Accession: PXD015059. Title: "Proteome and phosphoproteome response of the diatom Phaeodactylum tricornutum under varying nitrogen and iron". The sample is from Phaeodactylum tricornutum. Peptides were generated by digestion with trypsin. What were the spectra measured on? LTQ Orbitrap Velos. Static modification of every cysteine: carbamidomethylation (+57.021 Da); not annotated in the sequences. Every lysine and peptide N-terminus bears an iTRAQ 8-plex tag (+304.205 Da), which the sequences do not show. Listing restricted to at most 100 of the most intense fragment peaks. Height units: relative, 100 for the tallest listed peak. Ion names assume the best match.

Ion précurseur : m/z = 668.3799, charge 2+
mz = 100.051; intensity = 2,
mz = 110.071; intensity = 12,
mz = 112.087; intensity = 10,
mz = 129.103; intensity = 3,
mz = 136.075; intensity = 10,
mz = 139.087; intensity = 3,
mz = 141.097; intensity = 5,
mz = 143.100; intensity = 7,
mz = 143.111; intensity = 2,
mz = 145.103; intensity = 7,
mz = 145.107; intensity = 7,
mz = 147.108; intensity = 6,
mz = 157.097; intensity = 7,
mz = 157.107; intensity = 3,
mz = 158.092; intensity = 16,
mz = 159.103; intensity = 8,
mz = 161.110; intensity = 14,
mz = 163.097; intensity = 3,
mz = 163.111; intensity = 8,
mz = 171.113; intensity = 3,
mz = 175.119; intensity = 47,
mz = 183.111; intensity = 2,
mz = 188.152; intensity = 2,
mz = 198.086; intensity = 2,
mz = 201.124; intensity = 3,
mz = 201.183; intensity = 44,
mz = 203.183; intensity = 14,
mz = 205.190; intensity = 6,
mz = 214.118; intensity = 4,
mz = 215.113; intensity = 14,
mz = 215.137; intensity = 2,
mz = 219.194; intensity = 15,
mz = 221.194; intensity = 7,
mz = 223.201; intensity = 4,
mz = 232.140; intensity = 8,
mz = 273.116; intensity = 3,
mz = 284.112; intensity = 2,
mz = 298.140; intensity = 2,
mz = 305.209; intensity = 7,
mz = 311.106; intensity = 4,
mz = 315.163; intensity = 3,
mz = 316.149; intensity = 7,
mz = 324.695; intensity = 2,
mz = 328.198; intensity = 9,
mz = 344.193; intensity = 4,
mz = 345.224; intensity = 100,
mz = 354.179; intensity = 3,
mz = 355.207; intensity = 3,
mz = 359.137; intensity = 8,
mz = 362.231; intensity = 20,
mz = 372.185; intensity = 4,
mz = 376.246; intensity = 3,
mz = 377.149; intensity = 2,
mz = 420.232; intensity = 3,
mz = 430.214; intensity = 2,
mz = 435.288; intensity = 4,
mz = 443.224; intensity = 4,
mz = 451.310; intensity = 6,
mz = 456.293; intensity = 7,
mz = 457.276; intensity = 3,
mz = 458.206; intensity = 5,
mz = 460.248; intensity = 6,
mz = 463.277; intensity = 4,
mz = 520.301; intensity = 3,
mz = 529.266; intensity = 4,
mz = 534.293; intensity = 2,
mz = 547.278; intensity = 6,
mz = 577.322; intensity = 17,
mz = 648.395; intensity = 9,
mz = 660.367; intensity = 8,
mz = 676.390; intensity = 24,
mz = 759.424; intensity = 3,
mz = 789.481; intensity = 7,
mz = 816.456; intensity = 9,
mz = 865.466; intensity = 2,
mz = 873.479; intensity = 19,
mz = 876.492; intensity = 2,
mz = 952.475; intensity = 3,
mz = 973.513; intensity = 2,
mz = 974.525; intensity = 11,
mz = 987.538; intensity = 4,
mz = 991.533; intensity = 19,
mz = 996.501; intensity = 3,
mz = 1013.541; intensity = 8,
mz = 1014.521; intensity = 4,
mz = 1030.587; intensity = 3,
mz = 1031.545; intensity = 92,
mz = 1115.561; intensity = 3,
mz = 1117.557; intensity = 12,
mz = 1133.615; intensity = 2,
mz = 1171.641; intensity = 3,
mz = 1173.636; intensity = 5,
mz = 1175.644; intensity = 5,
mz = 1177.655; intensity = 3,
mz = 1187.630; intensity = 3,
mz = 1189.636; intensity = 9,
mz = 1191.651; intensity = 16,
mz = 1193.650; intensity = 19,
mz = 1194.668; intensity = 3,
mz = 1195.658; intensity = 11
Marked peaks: [(345.224, "y(3)"), (175.119, "y(1)"), (676.390, "b(5)"), (362.231, "b(1)"), (991.533, "b(8)"), (873.479, "y(9)"), (577.322, "b(4)"), (158.092, "y(1)-NH3"), (215.113, "y(2)-NH3"), (974.525, "y(10)"), (112.087, "imm R-NH3"), (328.198, "y(3)-NH3"), (648.395, "a(5)"), (816.456, "y(8)"), (232.140, "y(2)"), (660.367, "y(6)"), (789.481, "b(6)"), (305.209, "cleaved tag"), (157.097, "int GV"), (316.149, "int LSD"), (460.248, "y(4)"), (547.278, "y(5)"), (443.224, "y(4)-NH3"), (435.288, "a(2)"), (214.118, "int GGV"), (463.277, "b(2)"), (529.266, "y(5)-H2O"), (157.107, "y(1)-H2O"), (201.124, "int LS"), (759.424, "y(7)"), (171.113, "int LG"), (129.103, "int GV-CO"), (315.163, "int TGGV"), (520.301, "b(3)"), (183.111, "int LS-H2O"), (973.513, "b(8)-H2O"), (298.140, "int LSD-H2O"), (876.492, "b(7)")]
Suggested sequence: GTGGVLSDLGR (near certain)
Modified residues: only the fixed ones; Formula: C49[13C]7H98N17[15N]O19; Intensity explained: 48%; Cleavages seen: 10 of 10; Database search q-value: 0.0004; Protein match: Phytanoyl-CoA dioxygenase (PTTT1_LOCUS26214, A0A8J9X7G7); Residues: 331-341; Neutral mass: 1334.745 Da; Stretches of unproven order: none